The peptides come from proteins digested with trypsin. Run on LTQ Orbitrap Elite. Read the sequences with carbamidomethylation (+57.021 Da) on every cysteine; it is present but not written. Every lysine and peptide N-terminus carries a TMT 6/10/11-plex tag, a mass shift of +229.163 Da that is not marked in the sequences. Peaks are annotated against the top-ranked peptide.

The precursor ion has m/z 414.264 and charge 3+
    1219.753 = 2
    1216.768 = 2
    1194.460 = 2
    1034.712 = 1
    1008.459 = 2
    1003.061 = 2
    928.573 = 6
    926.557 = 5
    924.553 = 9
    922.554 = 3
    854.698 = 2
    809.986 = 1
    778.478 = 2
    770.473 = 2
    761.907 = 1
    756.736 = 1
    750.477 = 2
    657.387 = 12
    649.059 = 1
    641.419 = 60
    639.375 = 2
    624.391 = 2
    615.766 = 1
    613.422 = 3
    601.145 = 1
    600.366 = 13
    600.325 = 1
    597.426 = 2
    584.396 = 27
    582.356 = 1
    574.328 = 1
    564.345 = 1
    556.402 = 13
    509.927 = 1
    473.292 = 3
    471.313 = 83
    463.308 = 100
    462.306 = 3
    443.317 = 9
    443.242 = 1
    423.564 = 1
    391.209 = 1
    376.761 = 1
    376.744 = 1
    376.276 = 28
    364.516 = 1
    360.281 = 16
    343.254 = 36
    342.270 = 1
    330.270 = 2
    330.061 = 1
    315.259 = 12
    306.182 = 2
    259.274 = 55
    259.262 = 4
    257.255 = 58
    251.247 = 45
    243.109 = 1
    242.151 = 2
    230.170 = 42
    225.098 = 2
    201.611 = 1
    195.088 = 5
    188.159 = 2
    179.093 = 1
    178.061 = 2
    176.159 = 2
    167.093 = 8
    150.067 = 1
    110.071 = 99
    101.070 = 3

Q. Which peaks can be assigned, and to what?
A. {"101.070": "imm. Q", "110.071": "imm. H", "167.093": "int(GH-28)", "195.088": "int(GH)", "225.098": "int(HS)", "230.170": "whole tag", "242.151": "int(QL)", "315.259": "a(1)", "343.254": "b(1)", "376.276": "y(1)", "443.317": "a(2)", "463.308": "y(2)", "471.313": "b(2)", "556.402": "a(3)", "582.356": "y(3)-18", "584.396": "b(3)", "600.366": "y(3)", "613.422": "a(4)", "624.391": "b(4)-17", "639.375": "y(4)-18", "641.419": "b(4)", "657.387": "y(4)", "770.473": "y(5)", "778.478": "b(5)"}

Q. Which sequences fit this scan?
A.
1. LQLGHSK, probability 0.99

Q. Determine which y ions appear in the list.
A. y1, y2, y3, y4 and y5.

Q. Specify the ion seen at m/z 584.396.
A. The peak at m/z 584.396 is b(3): the first 3 residues (LQL), charge 1+.